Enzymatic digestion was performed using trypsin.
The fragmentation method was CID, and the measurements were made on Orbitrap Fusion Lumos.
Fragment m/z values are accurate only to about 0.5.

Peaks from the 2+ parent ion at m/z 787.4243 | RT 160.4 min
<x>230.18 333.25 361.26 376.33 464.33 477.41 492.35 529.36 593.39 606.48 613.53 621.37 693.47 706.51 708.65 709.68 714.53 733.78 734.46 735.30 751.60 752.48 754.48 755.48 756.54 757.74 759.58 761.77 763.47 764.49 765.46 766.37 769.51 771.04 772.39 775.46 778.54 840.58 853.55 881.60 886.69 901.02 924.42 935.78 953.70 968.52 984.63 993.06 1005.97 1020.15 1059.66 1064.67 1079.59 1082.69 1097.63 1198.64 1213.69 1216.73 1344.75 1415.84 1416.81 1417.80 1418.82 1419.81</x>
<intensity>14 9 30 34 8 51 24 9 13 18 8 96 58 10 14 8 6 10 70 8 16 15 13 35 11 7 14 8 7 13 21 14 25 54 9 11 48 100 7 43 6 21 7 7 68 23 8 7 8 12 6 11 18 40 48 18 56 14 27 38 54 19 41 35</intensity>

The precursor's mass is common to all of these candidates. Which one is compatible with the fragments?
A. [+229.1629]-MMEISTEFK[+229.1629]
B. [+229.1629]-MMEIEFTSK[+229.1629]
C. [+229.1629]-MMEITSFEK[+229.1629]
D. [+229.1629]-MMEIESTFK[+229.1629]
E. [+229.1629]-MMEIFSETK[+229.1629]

(E)
Per candidate, the matched b and y ions number 11 for A, 11 for B, 11 for C, 11 for D and 16 for E.

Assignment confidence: 0.99
Peak assignments: y1 (376.33), y2 (477.41), y3 (606.48), y4 (693.47), y5 (840.58), y6 (953.70), y7 (1082.69), y8 (1213.69), b1 (361.26), b2 (492.35), b3 (621.37), b4 (734.46), b5 (881.60), b6 (968.52), b7 (1097.63), b8 (1198.64), y6-H2O (935.78), y7-H2O (1064.67), b7-H2O (1079.59), a1 (333.25), a2 (464.33), a3 (593.39), a4 (706.51), a5 (853.55), parent-H2O 2+ (778.54), b4 iso1 (735.30)